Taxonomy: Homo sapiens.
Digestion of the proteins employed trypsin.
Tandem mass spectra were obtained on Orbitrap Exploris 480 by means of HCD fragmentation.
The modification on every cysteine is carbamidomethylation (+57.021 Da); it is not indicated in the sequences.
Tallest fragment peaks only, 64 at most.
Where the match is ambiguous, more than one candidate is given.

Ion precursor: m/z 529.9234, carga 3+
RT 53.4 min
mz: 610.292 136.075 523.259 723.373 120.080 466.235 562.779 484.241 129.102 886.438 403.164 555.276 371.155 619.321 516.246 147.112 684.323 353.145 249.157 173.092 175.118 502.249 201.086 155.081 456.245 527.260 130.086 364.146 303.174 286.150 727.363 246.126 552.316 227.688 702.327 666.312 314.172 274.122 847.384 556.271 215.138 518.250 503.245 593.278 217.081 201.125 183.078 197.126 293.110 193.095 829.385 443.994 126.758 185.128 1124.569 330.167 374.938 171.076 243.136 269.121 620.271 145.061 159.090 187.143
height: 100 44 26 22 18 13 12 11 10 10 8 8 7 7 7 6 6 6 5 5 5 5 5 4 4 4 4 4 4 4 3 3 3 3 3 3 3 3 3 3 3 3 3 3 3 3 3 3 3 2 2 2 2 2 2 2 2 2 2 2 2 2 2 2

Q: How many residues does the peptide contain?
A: Its length is 14 residues.

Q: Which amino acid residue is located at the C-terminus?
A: The residue is arginine (R).

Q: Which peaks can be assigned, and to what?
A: imm. Y 136.075, SG internal 145.061, a2 173.092, y1 175.118, b2-H2O 183.078, IA internal 185.128, TI-CO internal 187.143, TI-H2O internal 197.126, b2 201.086, TI internal 215.138, y2-NH3 286.150, EY internal 293.110, y2 303.174, IAE internal 314.172, AEY internal 364.146, b4-H2O 371.155, y3 466.235, b5-H2O 484.241, b5 502.249, y4 523.259, b6-H2O 555.276, y5 610.292, b7-H2O 684.323, b7 702.327, y6 723.373, b8-H2O 847.384, y7 886.438

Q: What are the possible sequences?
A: EASTIAEYISGYQR (99%)

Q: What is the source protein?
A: Regenerating islet-derived protein 4 (REG4, Q9BYZ8), residues 75 to 88.